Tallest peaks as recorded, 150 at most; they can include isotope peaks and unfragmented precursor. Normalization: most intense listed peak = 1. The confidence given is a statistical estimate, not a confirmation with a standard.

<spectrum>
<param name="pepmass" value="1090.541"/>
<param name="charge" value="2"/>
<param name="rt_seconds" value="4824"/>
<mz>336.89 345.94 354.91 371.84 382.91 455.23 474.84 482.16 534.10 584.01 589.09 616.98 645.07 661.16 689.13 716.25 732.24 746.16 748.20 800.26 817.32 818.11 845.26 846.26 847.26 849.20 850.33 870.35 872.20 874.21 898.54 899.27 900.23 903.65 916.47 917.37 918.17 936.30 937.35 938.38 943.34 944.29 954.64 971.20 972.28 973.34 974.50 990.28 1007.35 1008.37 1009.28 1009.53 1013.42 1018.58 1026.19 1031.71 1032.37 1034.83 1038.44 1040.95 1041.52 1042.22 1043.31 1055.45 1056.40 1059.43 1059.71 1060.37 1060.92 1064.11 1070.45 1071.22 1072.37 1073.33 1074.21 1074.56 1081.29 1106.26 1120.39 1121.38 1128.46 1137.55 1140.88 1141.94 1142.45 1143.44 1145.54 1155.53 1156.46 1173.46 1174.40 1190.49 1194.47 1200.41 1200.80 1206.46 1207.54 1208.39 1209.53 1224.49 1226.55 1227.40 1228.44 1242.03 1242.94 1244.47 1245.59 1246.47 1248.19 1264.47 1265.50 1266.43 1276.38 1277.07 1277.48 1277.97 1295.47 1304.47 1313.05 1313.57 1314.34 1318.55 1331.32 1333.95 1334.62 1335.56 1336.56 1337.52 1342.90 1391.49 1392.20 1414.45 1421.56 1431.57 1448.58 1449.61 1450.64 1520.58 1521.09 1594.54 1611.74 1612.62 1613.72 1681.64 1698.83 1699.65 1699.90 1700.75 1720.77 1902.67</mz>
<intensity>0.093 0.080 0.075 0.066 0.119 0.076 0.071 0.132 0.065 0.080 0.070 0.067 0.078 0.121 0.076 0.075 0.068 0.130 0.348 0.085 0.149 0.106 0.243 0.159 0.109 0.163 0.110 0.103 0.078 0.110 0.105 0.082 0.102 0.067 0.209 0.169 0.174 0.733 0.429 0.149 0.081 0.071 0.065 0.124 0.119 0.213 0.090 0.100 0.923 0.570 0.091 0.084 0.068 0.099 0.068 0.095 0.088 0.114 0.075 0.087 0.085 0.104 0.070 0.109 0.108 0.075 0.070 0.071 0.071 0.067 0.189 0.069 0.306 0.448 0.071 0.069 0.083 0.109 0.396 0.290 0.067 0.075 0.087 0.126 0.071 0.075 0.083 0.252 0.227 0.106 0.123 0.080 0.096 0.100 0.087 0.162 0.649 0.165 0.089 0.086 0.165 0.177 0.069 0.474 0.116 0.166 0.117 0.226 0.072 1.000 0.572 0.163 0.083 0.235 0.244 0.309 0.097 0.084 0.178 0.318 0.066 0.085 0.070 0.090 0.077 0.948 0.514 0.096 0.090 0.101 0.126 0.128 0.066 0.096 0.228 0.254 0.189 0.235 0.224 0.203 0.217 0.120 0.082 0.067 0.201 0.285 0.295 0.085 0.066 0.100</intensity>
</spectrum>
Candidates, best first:
  VPDAVSYLAGSIASTSSNAQNK	confident
Mods: none
Theoretical neutral mass: 2179.0757 Da
Explained intensity: 51%
Measured neutral mass: 2179.067 Da
Order not fixed by the main ion series: P2-V5, S17-N18, A19-K22
Annotation: 482.16 b5, 661.16 y6, 732.24 b7, 748.20 y7, 817.32 a8, 845.26 b8, 846.26 b8 isotope, 849.20 y8, 850.33 y8 isotope, 916.47 b9, 936.30 y9, 937.35 y9 isotope, 973.34 b10, 974.50 b10 isotope, 990.28 y10-NH3, 1007.35 y10, 1008.37 y10 isotope, 1040.95 y21++, 1060.37 b11, 1081.29 precursor-H2O++, 1120.39 y11, 1121.38 y11 isotope, 1145.54 a12, 1155.53 b12-H2O, 1156.46 b12-H2O isotope, 1173.46 b12, 1190.49 y12-NH3, 1207.54 y12, 1208.39 y12 isotope, 1226.55 b13-H2O, 1244.47 b13, 1245.59 b13 isotope, 1246.47 y13-H2O, 1264.47 y13, 1265.50 y13 isotope, 1313.57 b14-H2O, 1335.56 y14, 1336.56 y14 isotope, 1431.57 y15-NH3, 1448.58 y15, 1449.61 y15 isotope, 1611.74 y16, 1612.62 y16 isotope, 1681.64 y17-NH3, 1698.83 y17, 1720.77 b18

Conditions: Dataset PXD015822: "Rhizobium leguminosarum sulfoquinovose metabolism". Origin (species): Rhizobium cf. leguminosarum. Recorded for this sample: material: whole cell lysate; treatment: sulfoquinovose. The protein sample was treated with trypsin for digestion. Instrument: LTQ Orbitrap Elite; fragmentation: CID. Fragment m/z values are accurate only to about 0.5.